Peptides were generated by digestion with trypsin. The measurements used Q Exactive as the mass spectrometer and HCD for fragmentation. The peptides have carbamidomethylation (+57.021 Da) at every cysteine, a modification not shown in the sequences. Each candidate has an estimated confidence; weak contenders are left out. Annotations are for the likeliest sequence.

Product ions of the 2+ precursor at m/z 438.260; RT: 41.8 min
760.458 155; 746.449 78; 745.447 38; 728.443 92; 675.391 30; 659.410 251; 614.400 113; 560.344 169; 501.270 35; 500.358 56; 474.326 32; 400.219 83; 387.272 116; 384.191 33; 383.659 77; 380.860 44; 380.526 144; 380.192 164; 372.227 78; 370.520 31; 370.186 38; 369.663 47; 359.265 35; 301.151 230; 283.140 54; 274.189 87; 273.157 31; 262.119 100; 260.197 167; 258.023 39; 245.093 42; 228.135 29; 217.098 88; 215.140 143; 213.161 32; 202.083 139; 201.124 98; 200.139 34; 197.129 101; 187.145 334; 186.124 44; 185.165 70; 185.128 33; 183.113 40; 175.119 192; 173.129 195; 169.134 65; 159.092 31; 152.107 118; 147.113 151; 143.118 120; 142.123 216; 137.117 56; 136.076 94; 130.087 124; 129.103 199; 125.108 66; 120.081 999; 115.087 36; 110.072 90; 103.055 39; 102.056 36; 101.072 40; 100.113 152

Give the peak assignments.
175.119 [y1], 274.189 [y2], 387.272 [y3], 500.358 [y4], 614.400 [y5], 728.443 [y6], 262.119 [b2], 245.093 [b2-NH3], 120.081 [F immonium]

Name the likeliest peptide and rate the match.
FNNILVR, 99%

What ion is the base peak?
m/z 120.081 is labelled F immonium, which refers to the immonium ion of phenylalanine.

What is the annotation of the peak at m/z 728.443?
mz=728.443; ion=y6; description=the last 6 residues (NNILVR), charge 1+

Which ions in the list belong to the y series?
y1, y2, y3, y4, y5 and y6.